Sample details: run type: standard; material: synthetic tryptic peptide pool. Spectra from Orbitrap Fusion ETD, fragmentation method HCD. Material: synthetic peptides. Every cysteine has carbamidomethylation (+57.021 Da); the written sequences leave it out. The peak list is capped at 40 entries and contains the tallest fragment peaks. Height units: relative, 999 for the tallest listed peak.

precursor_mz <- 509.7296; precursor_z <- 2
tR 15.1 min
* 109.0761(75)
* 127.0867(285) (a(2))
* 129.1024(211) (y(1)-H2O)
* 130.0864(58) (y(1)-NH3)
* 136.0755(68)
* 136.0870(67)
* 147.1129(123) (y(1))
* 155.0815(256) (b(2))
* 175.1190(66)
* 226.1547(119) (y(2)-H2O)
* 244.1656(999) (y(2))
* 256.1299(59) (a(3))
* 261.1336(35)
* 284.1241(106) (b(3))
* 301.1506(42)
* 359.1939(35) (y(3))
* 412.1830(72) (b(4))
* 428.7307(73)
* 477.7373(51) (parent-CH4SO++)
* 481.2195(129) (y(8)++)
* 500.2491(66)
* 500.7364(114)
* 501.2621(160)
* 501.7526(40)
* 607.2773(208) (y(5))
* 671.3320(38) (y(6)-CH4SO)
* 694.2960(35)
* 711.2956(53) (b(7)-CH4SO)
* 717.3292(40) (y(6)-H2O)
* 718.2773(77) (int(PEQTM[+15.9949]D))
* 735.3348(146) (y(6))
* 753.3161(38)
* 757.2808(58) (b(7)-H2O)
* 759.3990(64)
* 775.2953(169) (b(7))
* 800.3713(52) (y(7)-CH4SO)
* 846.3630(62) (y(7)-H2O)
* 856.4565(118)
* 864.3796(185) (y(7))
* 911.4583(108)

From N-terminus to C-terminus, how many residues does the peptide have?
Its length is 9 residues.

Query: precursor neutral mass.
Subtract 1.00728 from the m/z and multiply the result by 2: 1017.445 Da.

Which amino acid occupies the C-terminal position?
Lysine, symbol K.

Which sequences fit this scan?
GPEQTM[+15.9949]DPK
Reliability: almost certain, 99%
Could also be: n/a

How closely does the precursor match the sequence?
The m/z calculates to 509.7291, so the error is +0.9 ppm.